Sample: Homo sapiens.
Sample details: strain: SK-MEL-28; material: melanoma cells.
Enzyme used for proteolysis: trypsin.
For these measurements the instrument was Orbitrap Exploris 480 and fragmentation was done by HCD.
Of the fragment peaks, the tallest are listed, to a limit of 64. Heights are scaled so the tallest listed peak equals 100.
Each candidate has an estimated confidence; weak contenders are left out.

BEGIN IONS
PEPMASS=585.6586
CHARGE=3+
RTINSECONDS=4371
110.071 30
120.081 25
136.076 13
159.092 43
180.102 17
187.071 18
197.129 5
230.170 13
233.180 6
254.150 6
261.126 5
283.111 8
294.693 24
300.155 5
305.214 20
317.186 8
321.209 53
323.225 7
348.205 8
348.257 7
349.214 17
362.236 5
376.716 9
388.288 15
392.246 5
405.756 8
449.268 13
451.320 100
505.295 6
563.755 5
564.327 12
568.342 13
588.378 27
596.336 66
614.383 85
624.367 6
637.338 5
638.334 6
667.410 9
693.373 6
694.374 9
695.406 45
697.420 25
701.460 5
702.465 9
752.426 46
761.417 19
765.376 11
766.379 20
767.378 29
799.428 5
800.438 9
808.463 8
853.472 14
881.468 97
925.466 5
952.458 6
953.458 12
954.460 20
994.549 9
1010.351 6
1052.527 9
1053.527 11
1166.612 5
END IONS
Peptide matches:
- [TMTpro]-GSFVGELM[Oxidation]YK[TMTpro] - very high
PTMs: a TMTpro tag on the N-terminus, oxidation on M8 and a TMTpro tag on K10 | Intensity explained: 55% | Bonds covered: 9 of 9 | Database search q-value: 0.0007 | From protein: Electrogenic aspartate/glutamate antiporter SLC25A13, mitochondrial (SLC25A13, Q9UJS0) | Organism: Homo sapiens | Neutral mass: 1753.954 Da | Termini: one end was not made by the enzyme | Stretches of unproven order: none
Peak annotations:
y1 451.320
b6 881.468
y2 614.383
b3 596.336
b5 752.426
b4 695.406
y3-CH4SO 697.420
F immonium 120.081
intact tag 305.214
y3 761.417
int. GE 187.071
a6 853.472
b2 449.268
Y immonium 136.076
a3 568.342
p-CH4SO(3+) 564.327
a4 667.410
b7 994.549
int. GEL 300.155
int. LM[Oxidation] 261.126
b1 362.236